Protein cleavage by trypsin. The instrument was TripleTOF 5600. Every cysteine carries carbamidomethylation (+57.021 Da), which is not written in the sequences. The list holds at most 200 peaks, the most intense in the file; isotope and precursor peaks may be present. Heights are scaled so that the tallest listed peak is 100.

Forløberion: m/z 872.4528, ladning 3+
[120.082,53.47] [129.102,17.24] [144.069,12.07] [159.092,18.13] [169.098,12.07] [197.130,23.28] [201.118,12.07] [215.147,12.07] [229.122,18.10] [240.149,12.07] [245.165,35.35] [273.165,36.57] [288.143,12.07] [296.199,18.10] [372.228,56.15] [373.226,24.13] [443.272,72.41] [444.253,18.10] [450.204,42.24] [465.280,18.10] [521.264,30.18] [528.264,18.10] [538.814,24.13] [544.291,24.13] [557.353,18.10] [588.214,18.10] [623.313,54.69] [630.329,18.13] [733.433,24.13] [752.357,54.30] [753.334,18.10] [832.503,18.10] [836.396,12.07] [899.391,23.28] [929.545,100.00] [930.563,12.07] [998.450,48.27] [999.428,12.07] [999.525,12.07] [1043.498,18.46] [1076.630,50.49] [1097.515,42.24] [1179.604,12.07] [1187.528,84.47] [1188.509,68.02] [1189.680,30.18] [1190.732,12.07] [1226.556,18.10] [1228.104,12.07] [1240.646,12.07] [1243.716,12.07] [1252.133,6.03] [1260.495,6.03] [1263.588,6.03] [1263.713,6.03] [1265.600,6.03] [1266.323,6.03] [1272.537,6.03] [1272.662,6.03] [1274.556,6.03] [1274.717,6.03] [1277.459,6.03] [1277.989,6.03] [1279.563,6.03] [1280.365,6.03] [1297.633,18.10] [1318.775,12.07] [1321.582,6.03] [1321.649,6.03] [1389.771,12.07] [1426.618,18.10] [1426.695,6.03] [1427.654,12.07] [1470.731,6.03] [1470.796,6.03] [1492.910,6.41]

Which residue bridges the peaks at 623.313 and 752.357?
The gap comes to 129.044. The residue that fits is glutamate (E), residue mass 129.043.

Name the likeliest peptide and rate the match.
HSVDLAEM[Oxidation]VVEAEIFPVVLTCLK
Probability correct: 0.99

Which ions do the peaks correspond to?
929.545: y8
623.313: b6
752.357: b7
120.082: immonium F
1076.630: y9
998.450: b9
450.204: b8 2+
1097.515: b10
1189.680: y10
538.814: y9 2+
733.433: y6
899.391: b8
296.199: internal-PVV
465.280: y8 2+
832.503: y7
1226.556: b11
1297.633: b12
129.102: y1-H2O
1389.771: y12

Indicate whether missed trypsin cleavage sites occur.
Count: 0.